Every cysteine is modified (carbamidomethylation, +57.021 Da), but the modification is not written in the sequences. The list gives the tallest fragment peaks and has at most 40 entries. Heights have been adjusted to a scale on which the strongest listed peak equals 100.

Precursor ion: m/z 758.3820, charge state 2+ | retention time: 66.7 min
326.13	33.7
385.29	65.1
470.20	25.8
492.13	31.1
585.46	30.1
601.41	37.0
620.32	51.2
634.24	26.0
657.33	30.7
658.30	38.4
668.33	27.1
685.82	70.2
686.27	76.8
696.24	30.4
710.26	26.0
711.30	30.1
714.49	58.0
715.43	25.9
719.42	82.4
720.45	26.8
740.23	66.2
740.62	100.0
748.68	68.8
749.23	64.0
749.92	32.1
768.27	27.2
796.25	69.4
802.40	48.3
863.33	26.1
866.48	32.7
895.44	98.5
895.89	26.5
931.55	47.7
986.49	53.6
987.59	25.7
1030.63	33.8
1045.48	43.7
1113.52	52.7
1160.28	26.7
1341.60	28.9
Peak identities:
385.29 y3
601.41 y5
658.30 y6
715.43 y7
802.40 y8
931.55 y9
1030.63 y10
585.46 b6
714.49 b7
1341.60 b14
749.23 precursor-H2O++
Ranking:
* TALAEVESGGSEPLR: almost certain, 99%
Modified residues: none
Molecular formula: C63H106N18O25
Calculated mass: 1514.7577 Da
Mass error: -5.4 ppm
Bond coverage: 8 of 14
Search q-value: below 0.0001
Organism: Prymnesium parvum
Measured neutral mass: 1514.749 Da

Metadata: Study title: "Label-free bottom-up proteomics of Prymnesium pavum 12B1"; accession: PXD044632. The analysed material came from Prymnesium parvum. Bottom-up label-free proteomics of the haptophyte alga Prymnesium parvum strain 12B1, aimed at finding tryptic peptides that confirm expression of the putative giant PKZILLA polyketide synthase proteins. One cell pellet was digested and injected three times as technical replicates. Experimental condition: strain: 12B1; material: lyophilized cell pellet; extract: tryptic peptides (urea/SDS lysate). Proteins were proteolysed with trypsin. Fragmentation by CID; spectra measured on Orbitrap Fusion. Expect fragment mass errors of up to 0.5 m/z.